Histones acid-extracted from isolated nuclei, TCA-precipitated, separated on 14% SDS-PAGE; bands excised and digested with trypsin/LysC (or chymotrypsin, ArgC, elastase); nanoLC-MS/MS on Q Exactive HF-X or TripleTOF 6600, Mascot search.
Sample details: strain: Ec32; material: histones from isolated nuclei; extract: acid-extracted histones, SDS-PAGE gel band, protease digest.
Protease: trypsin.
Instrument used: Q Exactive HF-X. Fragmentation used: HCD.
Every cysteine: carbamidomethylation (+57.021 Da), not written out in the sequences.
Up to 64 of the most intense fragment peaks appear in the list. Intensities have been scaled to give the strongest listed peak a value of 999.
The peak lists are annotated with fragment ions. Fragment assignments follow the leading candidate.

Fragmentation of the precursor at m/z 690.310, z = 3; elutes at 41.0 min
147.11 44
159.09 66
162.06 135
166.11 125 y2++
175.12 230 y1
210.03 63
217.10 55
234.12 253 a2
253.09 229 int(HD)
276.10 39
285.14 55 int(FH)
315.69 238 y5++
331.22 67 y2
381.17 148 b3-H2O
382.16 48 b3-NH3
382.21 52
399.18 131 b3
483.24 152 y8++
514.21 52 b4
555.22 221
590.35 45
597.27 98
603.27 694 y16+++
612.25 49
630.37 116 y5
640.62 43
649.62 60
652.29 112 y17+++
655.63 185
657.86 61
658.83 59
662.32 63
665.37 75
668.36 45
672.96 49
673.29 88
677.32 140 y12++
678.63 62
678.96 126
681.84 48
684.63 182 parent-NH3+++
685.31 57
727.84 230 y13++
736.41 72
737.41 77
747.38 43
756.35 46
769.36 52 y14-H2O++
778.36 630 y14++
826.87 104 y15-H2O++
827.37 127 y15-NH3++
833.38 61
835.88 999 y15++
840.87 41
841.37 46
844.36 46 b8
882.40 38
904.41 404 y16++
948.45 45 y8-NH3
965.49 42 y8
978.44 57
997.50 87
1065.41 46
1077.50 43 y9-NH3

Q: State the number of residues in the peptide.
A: 18 amino acid residues.

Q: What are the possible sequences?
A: NFHDTTGAMEGYDAVERR
P(correct): 0.99